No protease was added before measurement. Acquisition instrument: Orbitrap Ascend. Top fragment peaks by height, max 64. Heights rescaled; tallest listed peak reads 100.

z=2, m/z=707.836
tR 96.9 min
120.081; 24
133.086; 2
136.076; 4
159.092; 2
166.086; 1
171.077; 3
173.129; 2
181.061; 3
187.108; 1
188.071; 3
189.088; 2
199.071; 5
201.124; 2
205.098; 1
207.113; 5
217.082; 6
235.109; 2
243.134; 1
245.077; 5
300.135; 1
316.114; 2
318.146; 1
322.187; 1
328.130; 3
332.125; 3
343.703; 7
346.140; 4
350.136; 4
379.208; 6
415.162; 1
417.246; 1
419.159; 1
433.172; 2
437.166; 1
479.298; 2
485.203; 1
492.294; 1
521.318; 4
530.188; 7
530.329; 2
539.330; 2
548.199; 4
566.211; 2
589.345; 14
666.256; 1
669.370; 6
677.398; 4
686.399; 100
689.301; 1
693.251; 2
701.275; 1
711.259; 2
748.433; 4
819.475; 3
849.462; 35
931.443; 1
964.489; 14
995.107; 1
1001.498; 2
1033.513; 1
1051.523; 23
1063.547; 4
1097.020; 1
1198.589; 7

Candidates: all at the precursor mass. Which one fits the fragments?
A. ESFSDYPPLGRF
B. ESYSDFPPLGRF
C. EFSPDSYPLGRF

Answer: A
How many b and y ions does each candidate match? 13 for A, 9 for B and 6 for C.

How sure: near certain, 99%
What each peak is: 686.40 = y_6, 849.46 = y_7, 120.08 = imm F, 1051.52 = y_9, 589.35 = y_5, 964.49 = y_8, 1198.59 = y_10, 343.70 = y_6 2+, 669.37 = y_6-NH3, 379.21 = y_3, 217.08 = b_2, 199.07 = b_2-H2O, 207.11 = SF-CO internal, 521.32 = PPLGR internal, 136.08 = imm Y, 350.14 = FSD internal, 346.14 = b_3-H2O, 548.20 = b_5-H2O, 332.13 = FSD-H2O internal, 566.21 = b_5, 711.26 = b_6-H2O, 189.09 = a_2, 433.17 = b_4-H2O, 235.11 = SF internal, 492.29 = y_4, 166.09 = y_1, 1033.51 = y_9-H2O, 322.19 = y_2, 437.17 = SFSD internal